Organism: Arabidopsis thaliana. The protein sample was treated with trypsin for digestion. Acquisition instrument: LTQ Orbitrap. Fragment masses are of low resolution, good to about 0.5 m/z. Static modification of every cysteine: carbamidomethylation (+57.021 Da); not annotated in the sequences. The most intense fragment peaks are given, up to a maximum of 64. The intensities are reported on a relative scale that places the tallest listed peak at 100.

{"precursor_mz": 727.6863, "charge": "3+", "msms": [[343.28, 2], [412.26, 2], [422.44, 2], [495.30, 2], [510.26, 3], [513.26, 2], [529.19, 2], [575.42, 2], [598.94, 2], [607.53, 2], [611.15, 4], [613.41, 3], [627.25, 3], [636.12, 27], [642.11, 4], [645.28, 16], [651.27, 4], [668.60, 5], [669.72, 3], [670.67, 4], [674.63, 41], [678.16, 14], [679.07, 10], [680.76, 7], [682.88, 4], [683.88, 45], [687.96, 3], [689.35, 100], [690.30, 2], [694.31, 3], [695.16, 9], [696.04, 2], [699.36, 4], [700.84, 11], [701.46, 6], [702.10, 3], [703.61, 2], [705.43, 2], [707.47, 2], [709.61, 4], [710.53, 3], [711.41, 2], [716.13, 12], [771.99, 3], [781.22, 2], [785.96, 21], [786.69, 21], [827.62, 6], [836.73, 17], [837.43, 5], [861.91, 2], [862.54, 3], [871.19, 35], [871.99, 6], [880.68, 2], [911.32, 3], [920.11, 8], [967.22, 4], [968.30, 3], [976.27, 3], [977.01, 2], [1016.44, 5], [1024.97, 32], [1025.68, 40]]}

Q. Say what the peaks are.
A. y3 343.28; y4 510.26; y5 611.15; y7 781.22; b11++ 636.12; b12++ 700.84; b14++ 785.96; b15++ 836.73; b18++ 1024.97; b18+++ 683.88; y4-H3PO4 412.26; y5-H3PO4 513.26; b16-H3PO4++ 871.19; b18-H3PO4++ 976.27; p-H3PO4+++ 695.16

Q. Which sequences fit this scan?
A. RHQPLHSLSSQEGLTS(ph)PIN
ID confidence: secure

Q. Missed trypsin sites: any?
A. The count is 1, after R1.

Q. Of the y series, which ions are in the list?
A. y3, y4, y5 and y7.

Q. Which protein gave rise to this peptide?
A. ABC transporter G family member 12 (ABCG12, Q9C8K2), residues 669 to 687; number of other genes with the same peptide: 1.

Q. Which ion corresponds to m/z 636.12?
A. m/z 636.12 is due to b11++, that is, the first 11 residues (RHQPLHSLSSQ), charge 2+.